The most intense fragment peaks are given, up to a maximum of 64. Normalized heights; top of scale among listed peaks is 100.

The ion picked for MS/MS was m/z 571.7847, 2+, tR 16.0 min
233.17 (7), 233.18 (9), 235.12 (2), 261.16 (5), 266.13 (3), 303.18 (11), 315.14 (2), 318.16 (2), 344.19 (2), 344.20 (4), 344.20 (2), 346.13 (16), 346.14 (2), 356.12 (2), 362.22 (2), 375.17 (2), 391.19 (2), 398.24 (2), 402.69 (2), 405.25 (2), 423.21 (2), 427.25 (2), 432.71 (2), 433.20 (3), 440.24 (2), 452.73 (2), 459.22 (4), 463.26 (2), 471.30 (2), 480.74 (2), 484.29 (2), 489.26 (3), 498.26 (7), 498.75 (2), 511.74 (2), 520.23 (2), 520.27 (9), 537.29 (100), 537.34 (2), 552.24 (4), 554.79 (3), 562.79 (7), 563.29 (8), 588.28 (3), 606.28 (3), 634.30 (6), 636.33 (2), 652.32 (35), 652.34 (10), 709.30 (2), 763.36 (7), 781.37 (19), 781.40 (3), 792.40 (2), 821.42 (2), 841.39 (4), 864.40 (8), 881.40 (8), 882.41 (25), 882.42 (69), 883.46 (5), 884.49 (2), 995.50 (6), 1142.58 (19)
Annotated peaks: 303.18: y2, 440.24: y3, 537.29: y4, 652.32: y5, 781.37: y6, 391.19: y6++, 882.41: y7, 995.50: y8, 498.26: y8++, 261.16: b2, 606.28: b5, 423.21: y3-NH3, 520.27: y4-NH3, 763.36: y6-H2O, 864.40: y7-H2O, 432.71: y7-H2O++, 433.20: y7-NH3++, 489.26: y8-H2O++, 344.20: b3-H2O, 588.28: b5-H2O, 233.17: a2, 562.79: precursor-H2O++, 563.29: precursor-NH3++, 235.12: internal PH, 344.19: internal LTE, 346.13: internal TED, 459.22: internal LTED
Leading candidate: FLTEDPHQR [very high, 99%]
Calculated mass: 1141.5516 Da
Mass error: +2.8 ppm
Share of listed intensity explained: 61%
Backbone bonds with an ion: 7 of 8
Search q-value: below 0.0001
Order taken from the database: Q8-R9

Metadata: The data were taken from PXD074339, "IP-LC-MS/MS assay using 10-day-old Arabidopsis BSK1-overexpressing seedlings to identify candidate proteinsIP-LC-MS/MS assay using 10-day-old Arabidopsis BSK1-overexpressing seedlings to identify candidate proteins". Derived from Arabidopsis thaliana. The sample: material: seedlings; time: 10 days; extract: anti-GFP immunoprecipitation. The protein sample was treated with trypsin for digestion. Fragmentation by CID; spectra measured on timsTOF Pro.